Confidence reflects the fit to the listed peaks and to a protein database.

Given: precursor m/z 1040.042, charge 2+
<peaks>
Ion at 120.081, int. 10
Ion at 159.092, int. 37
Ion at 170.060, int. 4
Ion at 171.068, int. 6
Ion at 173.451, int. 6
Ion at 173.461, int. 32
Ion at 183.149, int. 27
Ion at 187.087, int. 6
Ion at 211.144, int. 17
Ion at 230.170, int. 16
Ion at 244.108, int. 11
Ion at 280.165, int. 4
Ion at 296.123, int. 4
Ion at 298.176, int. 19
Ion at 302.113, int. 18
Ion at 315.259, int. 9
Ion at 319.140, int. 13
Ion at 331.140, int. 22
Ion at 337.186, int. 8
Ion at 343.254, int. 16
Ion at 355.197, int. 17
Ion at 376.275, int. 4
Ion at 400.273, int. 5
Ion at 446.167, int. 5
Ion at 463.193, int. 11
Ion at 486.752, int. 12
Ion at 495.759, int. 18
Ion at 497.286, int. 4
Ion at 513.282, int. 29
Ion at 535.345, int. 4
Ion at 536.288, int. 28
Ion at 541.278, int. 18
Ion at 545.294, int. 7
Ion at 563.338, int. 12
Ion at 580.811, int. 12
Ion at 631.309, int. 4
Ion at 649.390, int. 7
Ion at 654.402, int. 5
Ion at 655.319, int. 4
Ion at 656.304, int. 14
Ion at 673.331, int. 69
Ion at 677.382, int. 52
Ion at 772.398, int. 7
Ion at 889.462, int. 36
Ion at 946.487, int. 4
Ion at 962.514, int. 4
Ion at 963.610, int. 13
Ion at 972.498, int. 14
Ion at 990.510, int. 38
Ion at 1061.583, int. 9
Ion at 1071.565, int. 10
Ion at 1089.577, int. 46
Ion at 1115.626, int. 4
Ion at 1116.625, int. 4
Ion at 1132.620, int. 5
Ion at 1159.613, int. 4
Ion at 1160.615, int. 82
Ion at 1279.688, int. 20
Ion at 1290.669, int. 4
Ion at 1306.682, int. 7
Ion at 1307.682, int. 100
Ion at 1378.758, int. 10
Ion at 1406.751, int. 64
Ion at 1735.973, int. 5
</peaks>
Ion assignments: y2+ 319.140; y4+ 463.193; y6+ 673.331; y7+ 772.398; b1+ 343.254; b2+ 400.273; b3+ 563.338; b4+ 677.382; b6+ 889.462; b7+ 990.510; b8+ 1089.577; b9+ 1160.615; b10+ 1307.682; b11+ 1406.751; y2-NH3+ 302.113; y4-NH3+ 446.167; y6-H2O+ 655.319; y6-NH3+ 656.304; b7-H2O+ 972.498; b8-H2O+ 1071.565; a1+ 315.259; a3+ 535.345; a4+ 649.390; a7+ 962.514; a8+ 1061.583; a9+ 1132.620; a10+ 1279.688; a11+ 1378.758; internal PI-CO 183.149; internal PI 211.144; internal GW 244.108; internal PIS-H2O 280.165; internal PIS 298.176; internal SGW 331.140; internal PISG 355.197; internal PISGW 541.278; internal PDTVAF 631.309; imm. F 120.081; imm. W 159.092; whole tag 230.170
Best match: (+229.16)-IGYNPDTVAFVPISGWN (very strong)
Modified residues: a TMT 6/10/11-plex tag on the N-terminus; Elemental formula: C95[13C]4H144N21[15N]O27; Matched intensity: 79%; Measured neutral mass: 2078.069 Da; Order not fixed by the main ion series: P5-D6, P12-I13, S14-G15, W16-N17

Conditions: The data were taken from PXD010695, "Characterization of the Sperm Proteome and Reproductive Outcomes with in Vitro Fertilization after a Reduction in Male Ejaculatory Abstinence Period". The sample was prepared from Homo sapiens. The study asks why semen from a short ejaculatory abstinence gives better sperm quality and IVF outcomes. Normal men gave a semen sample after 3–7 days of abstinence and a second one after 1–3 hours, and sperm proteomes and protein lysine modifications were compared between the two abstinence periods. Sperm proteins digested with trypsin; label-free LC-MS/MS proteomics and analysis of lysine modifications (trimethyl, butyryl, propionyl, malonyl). Sample conditions: material: sperm from semen; clinical group: normal. The protease used was trypsin. MS2 spectra: HCD, acquired on Orbitrap Fusion.